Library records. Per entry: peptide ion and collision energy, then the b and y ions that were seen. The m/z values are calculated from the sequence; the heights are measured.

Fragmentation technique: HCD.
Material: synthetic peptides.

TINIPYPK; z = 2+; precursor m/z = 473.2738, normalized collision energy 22
215.139: 310 b2
244.166: 80 y2
329.182: 130 b3
422.750: 30 y7^2+
442.266: 60 b4
504.282: 280 y4
617.366: 80 y5
731.409: 999 y6
844.493: 20 y7

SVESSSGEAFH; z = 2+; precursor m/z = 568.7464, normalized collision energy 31
156.077: 999 y1
187.108: 509 b2
303.145: 170 y2
316.150: 120 b3
367.659: 30 y7^2+
374.182: 150 y3
403.182: 20 b4
503.225: 40 y4
560.246: 210 y5
647.278: 210 y6
734.310: 220 y7
821.342: 380 y8
950.385: 430 y9

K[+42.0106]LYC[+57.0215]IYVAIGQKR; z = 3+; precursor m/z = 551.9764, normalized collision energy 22
284.197: 280 b2
467.777: 50 y8^2+
488.294: 170 y4
491.757: 130 b7^2+
524.319: 40 y9^2+
601.378: 60 y5
604.334: 130 y10^2+
672.415: 150 y6
685.866: 999 y11^2+
720.375: 60 b5
742.408: 170 y12^2+
883.438: 80 b6

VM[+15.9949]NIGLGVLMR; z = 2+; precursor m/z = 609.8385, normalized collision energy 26
175.119: 60 y1
247.111: 350 b2
306.159: 60 y2
361.154: 280 b3
419.243: 120 y3
474.238: 260 b4
518.312: 30 y4
531.260: 30 b5
560.304: 150 y10^2+
575.333: 310 y5
644.344: 60 b6
688.417: 100 y6
701.365: 10 b7
745.439: 999 y7
800.433: 30 b8
858.523: 160 y8
913.518: 10 b9
972.566: 749 y9
1119.601: 10 y10

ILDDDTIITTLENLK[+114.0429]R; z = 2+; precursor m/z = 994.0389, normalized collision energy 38
175.119: 240 y1
227.175: 140 b2
342.202: 70 b3
417.257: 70 y2
530.341: 60 y3
644.384: 260 y4
673.304: 160 b6
773.426: 190 y5
886.510: 180 y6
987.558: 390 y7
1088.606: 999 y8
1201.690: 949 y9
1314.774: 320 y10
1415.822: 150 y11
1530.849: 70 y12
1645.875: 60 y13
1760.902: 60 y14

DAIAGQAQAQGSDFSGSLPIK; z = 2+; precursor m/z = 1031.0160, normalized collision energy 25
147.113: 100 y1
187.071: 60 b2
260.197: 20 y2
300.155: 410 b3
357.250: 999 y3
371.193: 270 b4
428.214: 110 b5
470.334: 140 y4
556.273: 280 b6
557.366: 50 y5
614.387: 150 y6
627.310: 410 b7
701.419: 170 y7
717.865: 30 y14^2+
753.383: 50 y15^2+
755.368: 240 b8
817.413: 90 y16^2+
826.405: 350 b9
845.923: 270 y17^2+
848.488: 130 y8
881.442: 529 y18^2+
937.984: 200 y19^2+
954.464: 210 b10
963.515: 130 y9
973.503: 20 y20^2+
1011.485: 60 b11
1050.547: 140 y10
1098.517: 30 b12
1107.568: 749 y11
1213.544: 30 b13
1235.627: 350 y12
1306.664: 450 y13
1360.613: 20 b14
1434.722: 170 y14
1504.666: 10 b16
1505.759: 120 y15

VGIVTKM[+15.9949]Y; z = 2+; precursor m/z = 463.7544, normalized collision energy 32
157.097: 370 b2
182.081: 190 y1
270.181: 529 b3
329.117: 899 y2
369.250: 30 b4
373.217: 10 b7^2+
385.709: 10 y6^2+
457.212: 619 y3
470.297: 20 b5
558.259: 999 y4
598.392: 30 b6
657.328: 769 y5
745.428: 60 b7
770.412: 90 y6
827.433: 400 y7

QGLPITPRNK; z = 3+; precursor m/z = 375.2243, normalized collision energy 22
186.087: 10 b2
257.658: 50 y4^2+
299.171: 40 b3
308.182: 80 y5^2+
364.724: 60 y6^2+
396.224: 10 b4
413.251: 999 y7^2+
469.793: 30 y8^2+
489.280: 30 b9^2+
498.303: 40 y9^2+
509.308: 20 b5
514.310: 240 y4
615.357: 160 y5
728.441: 20 y6

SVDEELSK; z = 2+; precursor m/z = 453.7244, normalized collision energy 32
147.113: 50 y1
187.108: 260 b2
234.145: 290 y2
302.135: 30 b3
347.229: 170 y3
476.271: 110 y4
605.314: 130 y5
720.341: 999 y6
819.409: 30 y7

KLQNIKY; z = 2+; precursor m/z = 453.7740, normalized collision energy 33
182.081: 999 y1
242.186: 333 b2
310.176: 777 y2
370.245: 222 b3
423.260: 111 y3
484.288: 388 b4
537.303: 166 y4
597.372: 777 b5
665.362: 222 y5
778.446: 277 y6

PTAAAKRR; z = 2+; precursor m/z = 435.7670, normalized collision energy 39
175.119: 999 y1
199.108: 210 b2
265.680: 10 y4^2+
270.145: 110 b3
301.198: 60 y5^2+
336.717: 190 y6^2+
341.182: 80 b4
348.711: 10 b7^2+
387.241: 350 y7^2+
412.219: 20 b5
459.315: 50 y3
530.352: 80 y4
540.314: 20 b6
601.389: 120 y5
672.426: 180 y6
696.415: 80 b7
773.474: 170 y7

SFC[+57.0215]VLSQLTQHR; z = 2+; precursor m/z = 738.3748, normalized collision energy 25
175.119: 140 y1
235.108: 130 b2
312.178: 250 y2
395.138: 420 b3
435.233: 50 y7^2+
440.236: 170 y3
491.775: 60 y8^2+
494.207: 300 b4
541.284: 350 y4
607.291: 360 b5
621.325: 649 y10^2+
654.368: 240 y5
694.323: 90 b6
694.859: 70 y11^2+
782.427: 290 y6
822.381: 20 b7
869.459: 999 y7
935.466: 90 b8
982.543: 789 y8
1036.513: 50 b9
1081.611: 320 y9
1241.642: 140 y10
1301.631: 70 b11